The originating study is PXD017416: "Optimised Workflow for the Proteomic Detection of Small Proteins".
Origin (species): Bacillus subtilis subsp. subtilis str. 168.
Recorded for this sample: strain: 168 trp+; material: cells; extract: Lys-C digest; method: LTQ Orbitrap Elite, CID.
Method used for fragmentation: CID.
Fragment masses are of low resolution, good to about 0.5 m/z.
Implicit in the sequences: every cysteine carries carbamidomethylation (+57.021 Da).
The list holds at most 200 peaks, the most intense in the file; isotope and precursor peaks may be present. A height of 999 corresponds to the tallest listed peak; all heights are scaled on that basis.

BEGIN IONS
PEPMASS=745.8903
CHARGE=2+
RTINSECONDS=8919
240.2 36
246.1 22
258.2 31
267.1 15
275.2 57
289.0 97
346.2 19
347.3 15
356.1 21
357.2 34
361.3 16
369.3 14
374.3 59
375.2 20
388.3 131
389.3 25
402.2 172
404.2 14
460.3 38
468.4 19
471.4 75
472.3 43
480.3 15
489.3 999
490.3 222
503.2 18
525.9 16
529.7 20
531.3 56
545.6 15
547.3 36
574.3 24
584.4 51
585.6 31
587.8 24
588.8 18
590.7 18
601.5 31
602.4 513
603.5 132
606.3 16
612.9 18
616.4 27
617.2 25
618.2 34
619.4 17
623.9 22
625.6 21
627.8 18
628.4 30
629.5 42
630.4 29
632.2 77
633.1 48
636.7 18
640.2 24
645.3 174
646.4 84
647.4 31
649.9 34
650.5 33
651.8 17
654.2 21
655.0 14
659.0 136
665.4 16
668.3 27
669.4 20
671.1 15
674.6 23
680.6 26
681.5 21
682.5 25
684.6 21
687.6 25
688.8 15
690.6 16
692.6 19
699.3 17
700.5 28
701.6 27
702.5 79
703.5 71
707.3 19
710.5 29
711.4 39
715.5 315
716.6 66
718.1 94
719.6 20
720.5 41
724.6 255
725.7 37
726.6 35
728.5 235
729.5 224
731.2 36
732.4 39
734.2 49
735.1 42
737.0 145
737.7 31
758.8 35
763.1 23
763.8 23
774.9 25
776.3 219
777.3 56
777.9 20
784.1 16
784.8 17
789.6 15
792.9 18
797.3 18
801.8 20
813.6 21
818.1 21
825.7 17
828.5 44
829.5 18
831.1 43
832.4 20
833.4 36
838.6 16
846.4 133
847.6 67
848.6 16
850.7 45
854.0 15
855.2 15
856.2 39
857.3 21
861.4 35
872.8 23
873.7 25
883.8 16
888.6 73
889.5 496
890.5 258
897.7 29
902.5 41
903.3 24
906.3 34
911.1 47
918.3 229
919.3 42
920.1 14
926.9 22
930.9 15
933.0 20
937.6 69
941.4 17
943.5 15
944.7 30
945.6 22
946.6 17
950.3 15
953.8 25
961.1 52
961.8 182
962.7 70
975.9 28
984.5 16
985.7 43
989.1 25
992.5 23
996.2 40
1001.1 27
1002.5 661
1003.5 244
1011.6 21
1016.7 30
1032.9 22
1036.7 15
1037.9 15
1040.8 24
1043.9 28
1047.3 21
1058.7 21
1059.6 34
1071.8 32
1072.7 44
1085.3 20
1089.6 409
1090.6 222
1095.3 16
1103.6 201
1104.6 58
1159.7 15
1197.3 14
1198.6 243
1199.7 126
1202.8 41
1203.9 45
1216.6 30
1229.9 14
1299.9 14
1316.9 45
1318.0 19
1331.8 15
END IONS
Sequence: (carb)-MNIQDMILTLQK
Probability: 90%
Other candidates: none
Molecular formula: C63H111N17O20S2
Error: +1.9 ppm
Explained intensity: 57%
Precursor neutral mass: 1489.766 Da
Order taken from the database: Q11-K12
Annotation:
275.2  y2
388.3  y3
489.3  y4
602.4  y5
715.5  y6
846.4  y7
961.8  y8
1089.6  y9
659.0  y11++
289.0  b2
402.2  b3
645.3  b5
776.3  b6
889.5  b7
1002.5  b8
1103.6  b9
1216.6  b10
258.2  y2-NH3
584.4  y5-H2O
828.5  y7-H2O
1198.6  b10-H2O
374.3  a3
737.0  precursor-H2O++
389.3  y3 13C
490.3  y4 13C
603.5  y5 13C
646.4  b5 13C
716.6  y6 13C
777.3  b6 13C
847.6  y7 13C
890.5  b7 13C
962.7  y8 13C
1003.5  b8 13C
1090.6  y9 13C
1104.6  b9 13C
1199.7  b10-H2O 13C